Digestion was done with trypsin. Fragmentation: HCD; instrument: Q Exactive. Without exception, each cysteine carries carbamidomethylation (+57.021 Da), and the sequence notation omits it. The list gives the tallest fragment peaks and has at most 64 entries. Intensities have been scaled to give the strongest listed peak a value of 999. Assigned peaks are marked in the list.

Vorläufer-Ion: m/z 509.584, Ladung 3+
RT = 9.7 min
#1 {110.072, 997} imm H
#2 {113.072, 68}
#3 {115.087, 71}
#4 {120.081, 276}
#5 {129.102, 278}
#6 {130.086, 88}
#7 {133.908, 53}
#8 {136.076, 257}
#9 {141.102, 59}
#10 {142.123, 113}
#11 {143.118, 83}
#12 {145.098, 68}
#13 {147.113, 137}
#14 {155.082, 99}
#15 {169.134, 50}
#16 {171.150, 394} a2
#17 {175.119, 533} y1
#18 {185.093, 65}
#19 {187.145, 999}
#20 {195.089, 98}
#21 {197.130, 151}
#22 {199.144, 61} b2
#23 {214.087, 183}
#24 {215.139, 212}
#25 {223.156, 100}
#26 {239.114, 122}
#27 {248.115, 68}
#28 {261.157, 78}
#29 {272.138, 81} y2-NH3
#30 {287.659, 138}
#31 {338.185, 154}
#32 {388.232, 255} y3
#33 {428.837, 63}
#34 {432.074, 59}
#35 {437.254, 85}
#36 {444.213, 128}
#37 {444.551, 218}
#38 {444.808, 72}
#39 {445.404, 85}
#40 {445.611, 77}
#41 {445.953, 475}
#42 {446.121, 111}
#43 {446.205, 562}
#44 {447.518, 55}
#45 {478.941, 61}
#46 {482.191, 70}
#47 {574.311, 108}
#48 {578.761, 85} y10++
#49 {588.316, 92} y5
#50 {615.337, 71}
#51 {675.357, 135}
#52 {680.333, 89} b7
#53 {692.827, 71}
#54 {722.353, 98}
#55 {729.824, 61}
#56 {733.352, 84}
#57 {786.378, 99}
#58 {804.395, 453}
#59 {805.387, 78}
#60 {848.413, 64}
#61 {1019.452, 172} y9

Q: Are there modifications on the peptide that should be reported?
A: Nope.

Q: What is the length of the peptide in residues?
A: 14 residues in total.

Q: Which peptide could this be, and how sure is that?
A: VVATHGDMQAEVNR, probability 0.99

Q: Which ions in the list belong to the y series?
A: y1, y3, y5, y9 and y10.

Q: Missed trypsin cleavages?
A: No.